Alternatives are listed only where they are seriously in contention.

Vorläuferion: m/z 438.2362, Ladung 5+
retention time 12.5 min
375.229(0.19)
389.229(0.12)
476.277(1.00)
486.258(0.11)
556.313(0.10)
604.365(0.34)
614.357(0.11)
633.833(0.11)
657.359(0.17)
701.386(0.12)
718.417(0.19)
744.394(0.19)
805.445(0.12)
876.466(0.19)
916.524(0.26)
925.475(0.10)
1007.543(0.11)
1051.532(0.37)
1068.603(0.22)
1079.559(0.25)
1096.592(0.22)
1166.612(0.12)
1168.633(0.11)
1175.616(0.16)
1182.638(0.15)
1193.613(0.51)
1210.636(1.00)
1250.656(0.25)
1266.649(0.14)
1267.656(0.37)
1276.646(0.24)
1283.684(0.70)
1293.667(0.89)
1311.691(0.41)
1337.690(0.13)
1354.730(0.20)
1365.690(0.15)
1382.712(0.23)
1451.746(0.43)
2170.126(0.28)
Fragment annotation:
  375.23 y3
  476.28 y4
  604.37 y5
  718.42 y6
  805.45 y7
  876.47 y8
  1096.59 b8
  1210.64 b9
  1311.69 b10
  1382.71 b11
  701.39 y6-NH3
  916.52 b7-NH3
  1079.56 b8-NH3
  1193.61 b9-NH3
  1293.67 b10-H2O
  1365.69 b11-NH3
  1451.75 b12-H2O
  1068.60 a8
  1182.64 a9
  1283.68 a10
  1354.73 a11
Putative peptide: TYRRRLSYNTASNKTRLS
ID confidence: 90%
Other possibilities: n/a
Modifications: none
Calculated monoisotopic mass: 2186.1668 Da
Error: -10.1 ppm
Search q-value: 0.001
Taxon: Homo sapiens
Observed mass: 2186.145 Da

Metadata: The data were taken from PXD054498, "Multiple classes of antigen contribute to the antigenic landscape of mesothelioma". The sample was sourced from Homo sapiens. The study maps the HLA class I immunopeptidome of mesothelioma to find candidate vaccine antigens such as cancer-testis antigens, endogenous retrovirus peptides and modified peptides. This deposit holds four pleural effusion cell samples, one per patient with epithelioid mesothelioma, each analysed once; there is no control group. Conditions of this sample: material: pleural effusion cells; clinical group: epithelioid malignant pleural mesothelioma; extract: HLA class I peptides (W6/32 immunoprecipitation). No protease was added before measurement. Mass spectrometer: Bruker Daltonics timsTOF series.